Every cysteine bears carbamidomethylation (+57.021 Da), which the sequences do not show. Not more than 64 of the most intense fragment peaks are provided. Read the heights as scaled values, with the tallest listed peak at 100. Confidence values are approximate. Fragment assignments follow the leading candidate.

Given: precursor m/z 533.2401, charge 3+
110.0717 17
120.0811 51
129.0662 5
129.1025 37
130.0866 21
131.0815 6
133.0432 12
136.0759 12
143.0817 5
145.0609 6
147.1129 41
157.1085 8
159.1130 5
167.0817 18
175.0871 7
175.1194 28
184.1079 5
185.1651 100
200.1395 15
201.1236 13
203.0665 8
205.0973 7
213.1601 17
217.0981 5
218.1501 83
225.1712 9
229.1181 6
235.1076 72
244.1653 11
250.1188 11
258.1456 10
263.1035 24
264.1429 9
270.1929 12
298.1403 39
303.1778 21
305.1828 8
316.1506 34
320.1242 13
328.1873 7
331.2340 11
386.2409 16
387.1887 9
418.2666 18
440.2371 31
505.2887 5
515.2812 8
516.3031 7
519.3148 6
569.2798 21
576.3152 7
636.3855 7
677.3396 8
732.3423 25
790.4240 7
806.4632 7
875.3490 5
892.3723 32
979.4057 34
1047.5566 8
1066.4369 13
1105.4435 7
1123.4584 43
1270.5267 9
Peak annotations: y1 at 175.12 | y2 at 303.18 | y3 at 440.24 | y4 at 569.28 | y5 at 732.34 | y6 at 892.37 | y7 at 979.41 | y8 at 1066.44 | y9 at 1123.46 | y10 at 1270.53 | b2 at 213.16 | b3 at 328.19 | y1-18 at 157.11 | y6-17 at 875.35 | y9-18 at 1105.44 | a2 at 185.17 | int(GS) at 145.06 | int(ID-28) at 201.12 | int(FG) at 205.10 | int(ID) at 229.12 | int(DF-28) at 235.11 | int(DF) at 263.10 | int(DFG) at 320.12 | Imm-H at 110.07 | Imm-F at 120.08 | Imm-C(cam) at 133.04 | Imm-Y at 136.08
Interpretation: VIDFGSSCYEHQR
Est. probability: 99%
Elemental formula: C68H100N20O23S; Mass error: -0.4 ppm; Matched intensity: 55%; Bonds covered: 11 of 12; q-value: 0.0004

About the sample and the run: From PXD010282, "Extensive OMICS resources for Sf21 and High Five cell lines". Species in the dataset: Spodoptera frugiperda and Trichoplusia ni. Recorded for this sample: strain: Sf21; material: cells; extract: tryptic peptides, high pH reversed-phase prefractionated; method: MaxQuant Andromeda peak list, HCD FTMS. Enzyme: trypsin. The peak lists were processed by MaxQuant, which moves fragments of known charge to their 1+ m/z.